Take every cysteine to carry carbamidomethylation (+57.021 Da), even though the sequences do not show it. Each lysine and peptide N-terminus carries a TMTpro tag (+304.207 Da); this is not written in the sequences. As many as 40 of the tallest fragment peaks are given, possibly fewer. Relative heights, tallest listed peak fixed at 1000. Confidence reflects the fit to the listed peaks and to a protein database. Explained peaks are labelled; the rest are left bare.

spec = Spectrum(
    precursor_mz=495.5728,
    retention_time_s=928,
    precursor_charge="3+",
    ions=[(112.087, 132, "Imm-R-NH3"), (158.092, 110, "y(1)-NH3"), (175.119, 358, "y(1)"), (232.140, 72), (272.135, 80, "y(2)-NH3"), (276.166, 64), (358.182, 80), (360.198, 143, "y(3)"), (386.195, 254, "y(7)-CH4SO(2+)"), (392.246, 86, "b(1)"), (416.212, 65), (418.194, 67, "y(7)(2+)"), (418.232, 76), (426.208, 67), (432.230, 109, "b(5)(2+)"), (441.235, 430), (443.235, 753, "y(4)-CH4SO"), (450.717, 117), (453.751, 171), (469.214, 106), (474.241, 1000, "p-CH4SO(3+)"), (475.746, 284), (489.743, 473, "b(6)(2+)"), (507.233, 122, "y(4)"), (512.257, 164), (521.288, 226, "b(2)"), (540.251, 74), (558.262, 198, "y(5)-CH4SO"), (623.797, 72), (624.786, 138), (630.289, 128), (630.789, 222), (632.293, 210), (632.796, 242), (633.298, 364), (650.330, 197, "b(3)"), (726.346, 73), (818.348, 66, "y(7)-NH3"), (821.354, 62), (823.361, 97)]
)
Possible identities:
#1 SEEGRDM[Oxidation]ANR (0.99)
Mods: oxidation on M7; Molecular formula: C51[13C]7H98N18[15N]2O23S; Monoisotopic mass: 1483.7010 Da; Matched intensity: 56%; Bonds covered: 7 of 9; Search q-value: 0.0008; Protein match: Rho-related GTP-binding protein RhoC (RHOC, P08134); Protein positions: 141-150; Organism: Homo sapiens

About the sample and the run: Source organism: Homo sapiens. Proteolysis was carried out with trypsin. Acquisition: HCD on Orbitrap Exploris 480.